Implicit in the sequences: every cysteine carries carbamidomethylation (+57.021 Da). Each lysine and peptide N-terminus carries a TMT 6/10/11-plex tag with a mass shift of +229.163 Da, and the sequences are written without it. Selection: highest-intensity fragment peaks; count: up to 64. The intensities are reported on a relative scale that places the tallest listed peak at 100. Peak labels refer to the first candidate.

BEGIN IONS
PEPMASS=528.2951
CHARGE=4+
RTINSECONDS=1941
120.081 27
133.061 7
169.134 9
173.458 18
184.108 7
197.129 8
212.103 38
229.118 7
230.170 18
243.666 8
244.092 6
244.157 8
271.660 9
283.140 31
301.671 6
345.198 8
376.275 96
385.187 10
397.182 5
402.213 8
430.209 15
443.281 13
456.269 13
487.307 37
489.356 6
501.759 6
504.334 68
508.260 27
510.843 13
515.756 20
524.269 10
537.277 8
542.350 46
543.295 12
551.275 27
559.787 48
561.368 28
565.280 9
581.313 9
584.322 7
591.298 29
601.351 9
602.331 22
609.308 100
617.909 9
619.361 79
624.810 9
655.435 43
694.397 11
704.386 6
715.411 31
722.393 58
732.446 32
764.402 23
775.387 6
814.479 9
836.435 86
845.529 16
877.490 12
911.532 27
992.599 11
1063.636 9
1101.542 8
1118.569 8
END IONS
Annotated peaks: y1 (376.28) | y2 (504.33) | y3 (619.36) | y4 (732.45) | y5 (845.53) | y6 (992.60) | y7 (1063.64) | b1 (345.20) | b2 (508.26) | b3 (609.31) | b4 (722.39) | b5 (836.44) | b8 (1118.57) | y2-NH3 (487.31) | y2-NH3++ (244.16) | y3-H2O (601.35) | y3-NH3 (602.33) | y3-NH3++ (301.67) | b3-H2O (591.30) | b4-H2O (704.39) | b8-NH3 (1101.54) | a3 (581.31) | a4 (694.40) | internal NP-CO (184.11) | internal NP (212.10) | internal LD (229.12) | internal DQ (244.09) | internal PNA (283.14) | internal NPNA (397.18) | internal PNAF (430.21) | internal PNAFL (543.30) | F immonium (120.08) | tag ion (230.17)
Top hit: DYTINPNAFLLDQK
Est. probability: 0.99
Modifications: only the fixed ones
Elemental formula: C91[13C]8H154N20[15N]2O28
Monoisotopic mass: 2109.1512 Da
Precursor mass error: +0.0 ppm
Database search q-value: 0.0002
From protein: Calicin (CCIN, Q13939)
Taxon: Homo sapiens
Order not shown by the fragments: P6-N7

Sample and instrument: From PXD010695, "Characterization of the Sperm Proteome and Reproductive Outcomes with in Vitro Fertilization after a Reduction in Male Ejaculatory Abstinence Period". Species sampled: Homo sapiens. Proteins were proteolysed with trypsin. Instrument used: Orbitrap Fusion. Fragmentation used: HCD.